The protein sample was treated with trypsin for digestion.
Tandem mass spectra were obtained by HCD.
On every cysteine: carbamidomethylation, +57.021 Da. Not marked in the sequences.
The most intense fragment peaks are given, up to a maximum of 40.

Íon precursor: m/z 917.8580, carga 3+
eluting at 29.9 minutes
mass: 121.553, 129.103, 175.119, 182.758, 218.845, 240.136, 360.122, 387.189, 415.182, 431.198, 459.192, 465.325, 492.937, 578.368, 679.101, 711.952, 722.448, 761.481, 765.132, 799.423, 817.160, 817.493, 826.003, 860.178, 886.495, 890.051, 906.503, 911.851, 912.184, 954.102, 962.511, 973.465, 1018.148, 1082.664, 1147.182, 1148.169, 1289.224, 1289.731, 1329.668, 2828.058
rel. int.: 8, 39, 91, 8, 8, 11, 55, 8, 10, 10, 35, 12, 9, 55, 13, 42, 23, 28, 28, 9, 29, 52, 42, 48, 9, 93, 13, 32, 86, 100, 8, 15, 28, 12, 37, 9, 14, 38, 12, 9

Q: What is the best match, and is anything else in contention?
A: [Acetyl]-MEGVEEKKKEVPAVPETLKKKRR (prob. 99%)

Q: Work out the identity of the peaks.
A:
ion	m/z
y1	175.119
b3	360.122
int. EEK	387.189
int. EGVE	415.182
a4	431.198
b4	459.192
y7(2+)	465.325
y9(2+)	578.368
y12(2+)	711.952
y13(2+)	761.481
y21(3+)	817.160
y14-NH3(2+)	817.493
y14(2+)	826.003
y15(2+)	890.051
prec-H2O(3+)	911.851
prec-NH3(3+)	912.184
y16(2+)	954.102
b8	973.465
y17(2+)	1018.148
y18(2+)	1082.664
y19(2+)	1147.182
b22(2+)	1289.224
b22(2+) iso1	1289.731
b11	1329.668